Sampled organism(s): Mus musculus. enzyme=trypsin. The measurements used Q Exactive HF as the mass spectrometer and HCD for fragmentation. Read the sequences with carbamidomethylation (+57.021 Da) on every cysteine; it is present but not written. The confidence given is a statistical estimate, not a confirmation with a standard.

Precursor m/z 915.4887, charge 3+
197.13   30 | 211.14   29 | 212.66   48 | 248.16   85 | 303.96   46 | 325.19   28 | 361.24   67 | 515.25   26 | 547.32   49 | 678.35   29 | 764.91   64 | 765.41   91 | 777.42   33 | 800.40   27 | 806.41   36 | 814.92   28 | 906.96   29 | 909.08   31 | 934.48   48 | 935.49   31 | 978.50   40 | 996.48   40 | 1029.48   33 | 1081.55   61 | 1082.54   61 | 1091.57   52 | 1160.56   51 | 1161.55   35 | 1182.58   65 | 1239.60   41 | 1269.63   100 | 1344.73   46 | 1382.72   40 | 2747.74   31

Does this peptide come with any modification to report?
No, nothing to report.

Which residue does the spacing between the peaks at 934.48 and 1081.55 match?
Observed 147.07, residue mass 147.07, matched to phenylalanine (F).

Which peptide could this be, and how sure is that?
KYSVWIGGSILASLSTFQQMWITK (0.99)

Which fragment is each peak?
248.16: y2, 361.24: y3, 547.32: y4, 777.42: b6, 806.41: y6, 934.48: y7, 978.50: b9, 1081.55: y8, 1082.54: y8 isotope, 1091.57: b10, 1182.58: y9, 1269.63: y10, 1344.73: b13-H2O, 1382.72: y11

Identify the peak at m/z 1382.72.
Peak m/z 1382.72 -> y11: the last 11 residues (LSTFQQMWITK), charge 1+.

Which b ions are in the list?
b6, b9 and b10.

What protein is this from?
Actin, alpha skeletal muscle (Acta1, P68134), residues 338 to 361.

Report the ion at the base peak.
m/z 1269.63 is identified as y10, representing the last 10 residues (STFQQMWITK), charge 1+.